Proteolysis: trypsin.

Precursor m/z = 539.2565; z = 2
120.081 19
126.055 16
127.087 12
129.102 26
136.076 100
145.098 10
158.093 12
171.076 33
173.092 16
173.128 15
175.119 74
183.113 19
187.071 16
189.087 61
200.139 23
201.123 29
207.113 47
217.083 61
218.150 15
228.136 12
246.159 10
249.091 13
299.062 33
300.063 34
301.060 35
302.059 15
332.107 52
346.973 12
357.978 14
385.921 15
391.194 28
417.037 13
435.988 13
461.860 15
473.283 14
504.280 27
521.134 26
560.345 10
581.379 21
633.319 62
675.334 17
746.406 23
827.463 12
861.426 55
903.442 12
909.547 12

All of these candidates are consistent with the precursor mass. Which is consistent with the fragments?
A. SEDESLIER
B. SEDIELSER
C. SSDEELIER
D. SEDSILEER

Answer B: SEDIELSER. Compare the matched b and y ions: 5 for A, 8 for B, 2 for C and 5 for D.

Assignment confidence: 99%
Peak annotations: y1-NH3+ (158.09); y1+ (175.12); a2+ (189.09); b2+ (217.08); b3+ (332.11); y3+ (391.19); y4+ (504.28); y5+ (633.32); y6+ (746.41); y7+ (861.43)